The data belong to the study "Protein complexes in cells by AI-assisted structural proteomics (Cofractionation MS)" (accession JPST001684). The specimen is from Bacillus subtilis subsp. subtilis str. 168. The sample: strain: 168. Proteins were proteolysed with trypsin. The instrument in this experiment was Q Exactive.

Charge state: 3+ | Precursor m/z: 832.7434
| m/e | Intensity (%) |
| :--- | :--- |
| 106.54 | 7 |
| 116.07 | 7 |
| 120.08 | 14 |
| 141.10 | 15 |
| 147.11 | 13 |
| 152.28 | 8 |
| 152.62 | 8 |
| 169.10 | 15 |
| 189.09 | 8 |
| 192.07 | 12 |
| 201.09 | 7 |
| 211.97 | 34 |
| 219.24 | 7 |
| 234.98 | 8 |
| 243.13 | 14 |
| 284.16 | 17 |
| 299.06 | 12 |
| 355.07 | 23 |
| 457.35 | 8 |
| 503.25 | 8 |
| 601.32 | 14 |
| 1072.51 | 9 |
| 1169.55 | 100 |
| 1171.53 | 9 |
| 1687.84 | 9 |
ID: STIEAVLEENQLPAESAEQFYK [0.60]
Fragment annotation: 120.08 -> immonium F; 141.10 -> internal PA-CO; 147.11 -> y1; 169.10 -> internal PA; 189.09 -> b2; 201.09 -> internal EA; 243.13 -> internal IE; 284.16 -> b3-H2O; 601.32 -> b6; 1072.51 -> y9; 1169.55 -> y10